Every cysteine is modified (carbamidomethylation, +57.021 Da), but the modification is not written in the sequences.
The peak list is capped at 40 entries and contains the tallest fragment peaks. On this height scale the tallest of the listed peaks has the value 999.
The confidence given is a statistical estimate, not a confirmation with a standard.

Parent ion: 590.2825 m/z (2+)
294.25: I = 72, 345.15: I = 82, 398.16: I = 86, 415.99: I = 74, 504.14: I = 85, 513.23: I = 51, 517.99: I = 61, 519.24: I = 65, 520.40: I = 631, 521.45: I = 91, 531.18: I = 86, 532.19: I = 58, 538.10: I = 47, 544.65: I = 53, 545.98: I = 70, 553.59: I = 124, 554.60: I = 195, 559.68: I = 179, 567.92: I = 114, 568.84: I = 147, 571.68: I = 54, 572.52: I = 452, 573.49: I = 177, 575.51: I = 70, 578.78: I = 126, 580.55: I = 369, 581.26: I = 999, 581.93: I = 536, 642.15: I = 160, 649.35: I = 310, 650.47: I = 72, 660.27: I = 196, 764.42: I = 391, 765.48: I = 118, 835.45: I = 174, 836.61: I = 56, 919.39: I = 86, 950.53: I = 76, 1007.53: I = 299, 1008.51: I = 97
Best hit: ATGDADEPELR(+6) 99%
Modified residues: a heavy SILAC label on R11
Calculated mass: 1178.5511 Da
Mass error: -0.5 ppm
Intensity explained: 54%
Organism: Saccharomyces cerevisiae
Order taken from the database: A1-T2, P8-E9, L10-R11
Peak identities: 294.25 y2, 520.40 y4, 649.35 y5, 764.42 y6, 835.45 y7, 950.53 y8, 1007.53 y9, 345.15 b4, 531.18 b6, 660.27 b7, 398.16 b5-18, 513.23 b6-18, 581.26 p-18^2+, 521.45 y4 13C, 650.47 y5 13C, 765.48 y6 13C, 836.61 y7 13C, 1008.51 y9 13C

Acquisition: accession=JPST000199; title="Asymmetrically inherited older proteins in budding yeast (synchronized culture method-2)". The biological source of the sample is Saccharomyces cerevisiae. The proteins had been digested by trypsin. Measurements were performed with LTQ Orbitrap as the instrument. Expect fragment mass errors of up to 0.5 m/z.